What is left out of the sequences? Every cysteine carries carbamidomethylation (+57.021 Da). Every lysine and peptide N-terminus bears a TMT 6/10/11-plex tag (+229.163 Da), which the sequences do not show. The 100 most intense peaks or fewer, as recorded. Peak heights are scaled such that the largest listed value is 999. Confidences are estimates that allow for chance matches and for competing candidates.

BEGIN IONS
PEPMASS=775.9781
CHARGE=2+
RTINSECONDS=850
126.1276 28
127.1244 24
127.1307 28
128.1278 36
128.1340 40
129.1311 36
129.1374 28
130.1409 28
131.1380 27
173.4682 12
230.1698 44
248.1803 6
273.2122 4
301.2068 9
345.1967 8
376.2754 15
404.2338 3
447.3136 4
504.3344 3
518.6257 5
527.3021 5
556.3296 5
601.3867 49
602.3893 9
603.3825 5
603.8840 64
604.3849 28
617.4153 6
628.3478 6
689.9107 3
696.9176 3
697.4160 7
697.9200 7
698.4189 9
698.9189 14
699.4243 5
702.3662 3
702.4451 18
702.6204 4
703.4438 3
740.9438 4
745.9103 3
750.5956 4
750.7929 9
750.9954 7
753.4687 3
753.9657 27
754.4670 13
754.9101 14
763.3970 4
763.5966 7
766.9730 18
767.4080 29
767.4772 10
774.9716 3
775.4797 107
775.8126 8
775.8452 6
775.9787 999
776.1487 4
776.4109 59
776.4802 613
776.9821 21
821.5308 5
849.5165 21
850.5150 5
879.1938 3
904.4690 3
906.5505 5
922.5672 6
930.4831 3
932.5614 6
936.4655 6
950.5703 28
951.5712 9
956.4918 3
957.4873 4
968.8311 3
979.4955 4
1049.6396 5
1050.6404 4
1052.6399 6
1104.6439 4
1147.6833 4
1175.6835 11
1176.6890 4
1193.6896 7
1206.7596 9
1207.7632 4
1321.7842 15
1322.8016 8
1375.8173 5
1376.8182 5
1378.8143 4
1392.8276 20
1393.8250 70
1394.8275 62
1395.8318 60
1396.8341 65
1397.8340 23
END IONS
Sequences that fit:
#1 DKFTPGAK | near certain
Monoisotopic mass: 1549.9437 Da; Error: -1.3 ppm; Taxon: Chaetomium thermophilum; Neutral mass: 1549.942 Da; Order taken from the database: K2-F3
Ions assigned: y1 376.2754, y2 447.3136, y3 504.3344, y4 601.3867, y7 1206.7596, y7++ 603.8840, b1 345.1967, b3 849.5165, b4 950.5703, b6 1104.6439, b7 1175.6835, b4-H2O 932.5614, a3 821.5308, a7 1147.6833, precursor-H2O++ 766.9730, precursor++ 775.9787, intact tag 230.1698, reporter ion 126.1276, reporter ion 127.1244, reporter ion 127.1307, reporter ion 128.1278, reporter ion 128.1340, reporter ion 129.1311, reporter ion 129.1374, reporter ion 130.1409, reporter ion 131.1380, y4 isotope 602.3893, y7++ isotope 604.3849, precursor-H2O++ isotope 767.4772, precursor++ isotope 776.4802, precursor++ 2nd isotope 776.9821, b3 isotope 850.5150, b4 isotope 951.5712, b7 isotope 1176.6890, y7 isotope 1207.7632

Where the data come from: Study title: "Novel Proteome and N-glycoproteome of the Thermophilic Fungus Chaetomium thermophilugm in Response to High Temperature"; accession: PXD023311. Source organism: Thermochaetoides thermophila. Sample conditions: strain: CGMCC 3.17990; material: mycelium; medium: CCM medium; time: 3 days growth; temperature: 30, 50 and 55 °C mixed in one TMT set; fraction: 15. Digestion enzyme: trypsin. MS instrument: Q Exactive Plus | fragmentation: HCD.